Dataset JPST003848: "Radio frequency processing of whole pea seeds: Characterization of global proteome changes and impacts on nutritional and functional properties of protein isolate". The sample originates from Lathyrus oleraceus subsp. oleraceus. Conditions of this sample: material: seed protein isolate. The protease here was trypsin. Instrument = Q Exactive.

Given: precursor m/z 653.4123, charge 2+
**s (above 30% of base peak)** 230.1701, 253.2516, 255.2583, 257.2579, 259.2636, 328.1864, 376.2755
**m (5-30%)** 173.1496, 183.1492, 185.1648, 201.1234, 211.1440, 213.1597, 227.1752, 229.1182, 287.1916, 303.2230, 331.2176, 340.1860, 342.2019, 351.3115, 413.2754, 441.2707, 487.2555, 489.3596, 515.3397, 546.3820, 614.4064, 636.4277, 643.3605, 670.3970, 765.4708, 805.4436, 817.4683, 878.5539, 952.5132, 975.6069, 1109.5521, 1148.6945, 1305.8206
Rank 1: [TMT6plex]-TPLEFLK[TMT6plex] (confident)
Molecular formula: C57[13C]8H106N10[15N]2O15 | Bonds covered: 6 of 6 | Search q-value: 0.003 | Observed mass: 1304.810 Da | Order not shown by the fragments: none
Peak labels: 230.1701 tag ion; 376.2755 y1; 975.6069 y6; 331.2176 b1; 303.2230 a1; 489.3596 y2; 636.4277 y3; 1305.8206 prec; 670.3970 b4; 765.4708 y4; 817.4683 b5; 878.5539 y5